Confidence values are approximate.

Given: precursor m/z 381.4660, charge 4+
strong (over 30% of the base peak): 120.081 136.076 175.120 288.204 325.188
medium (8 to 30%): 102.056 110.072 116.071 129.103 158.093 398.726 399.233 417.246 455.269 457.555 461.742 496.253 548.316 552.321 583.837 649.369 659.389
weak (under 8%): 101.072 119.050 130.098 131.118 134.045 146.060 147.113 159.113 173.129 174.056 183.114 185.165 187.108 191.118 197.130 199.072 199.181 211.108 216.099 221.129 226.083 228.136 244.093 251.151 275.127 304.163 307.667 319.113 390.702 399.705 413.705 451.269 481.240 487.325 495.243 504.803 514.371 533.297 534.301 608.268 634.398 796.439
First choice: LNEASVLHNLKER
Confidence in the match: probable, 95%
Also possible: none
Modifications: none
Elemental formula: C65H111N21O21
Monoisotopic mass: 1521.8263 Da
Taxon: Homo sapiens
Measured neutral mass: 1521.835 Da
What each peak is:
* 102.056 = imm. E
* 110.072 = imm. H
* 158.093 = y1-NH3
* 175.120 = y1
* 211.108 = b2-NH3
* 228.136 = b2
* 304.163 = y2
* 398.726 = y6++
* 455.269 = y7++
* 481.240 = b9-NH3++
* 504.803 = y8++
* 548.316 = y9++
* 583.837 = y10++
* 659.389 = y5
* 796.439 = y6

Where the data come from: Organism(s): Homo sapiens. The sample: strain: HUVEC; material: endothelial cell lysate immunoprecipitate; treatment: untreated; time: 0 min; extract: control IP (mouse IgG); method: nanoLC-MS/MS Q Exactive, label-free DDA. The spectra were recorded with HCD fragmentation.